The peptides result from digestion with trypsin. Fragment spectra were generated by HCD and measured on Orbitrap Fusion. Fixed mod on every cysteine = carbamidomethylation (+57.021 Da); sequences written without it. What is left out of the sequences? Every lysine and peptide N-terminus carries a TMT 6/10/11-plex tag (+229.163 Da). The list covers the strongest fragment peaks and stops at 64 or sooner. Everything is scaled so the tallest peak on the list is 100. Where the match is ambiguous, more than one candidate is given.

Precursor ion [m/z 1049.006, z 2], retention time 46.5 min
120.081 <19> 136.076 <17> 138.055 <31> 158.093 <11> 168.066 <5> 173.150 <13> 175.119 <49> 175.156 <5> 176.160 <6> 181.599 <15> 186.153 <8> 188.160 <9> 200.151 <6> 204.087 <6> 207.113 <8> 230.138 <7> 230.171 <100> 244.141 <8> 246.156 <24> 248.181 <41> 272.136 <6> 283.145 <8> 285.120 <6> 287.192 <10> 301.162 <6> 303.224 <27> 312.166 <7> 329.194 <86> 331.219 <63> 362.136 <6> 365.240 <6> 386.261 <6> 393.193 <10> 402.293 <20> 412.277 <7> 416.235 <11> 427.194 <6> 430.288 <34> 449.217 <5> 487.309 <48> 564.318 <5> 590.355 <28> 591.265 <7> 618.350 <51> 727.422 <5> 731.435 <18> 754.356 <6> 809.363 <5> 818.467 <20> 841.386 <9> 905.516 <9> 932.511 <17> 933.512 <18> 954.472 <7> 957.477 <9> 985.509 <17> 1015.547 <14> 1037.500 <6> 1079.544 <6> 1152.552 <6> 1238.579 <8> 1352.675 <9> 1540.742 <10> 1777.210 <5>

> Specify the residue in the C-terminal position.
Arginine, symbol R.

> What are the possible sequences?
TVGMLSNM[+15.9949]ISFYDM[+15.9949]AR
Posterior probability: 0.99

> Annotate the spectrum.
120.081 immonium F, 136.076 immonium Y, 158.093 y1-NH3, 175.119 y1, 230.171 tag ion, 246.156 y2, 303.224 a1, 329.194 y3-CH4SO, 331.219 b1, 393.193 y3, 402.293 a2, 412.277 b2-H2O, 430.288 b2, 487.309 b3, 590.355 a4, 618.350 b4, 731.435 b5, 754.356 y6-CH4SO, 818.467 b6, 841.386 y7-CH4SO, 932.511 b7, 933.512 b7 M+1, 954.472 y8-CH4SO, 1015.547 b8-CH4SO, 1079.544 b8

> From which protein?
V-type proton ATPase catalytic subunit A (Atp6v1a, A0A1W2Q641), residues 583 to 598.

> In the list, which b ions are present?
b1, b2, b3, b4, b5, b6, b7 and b8.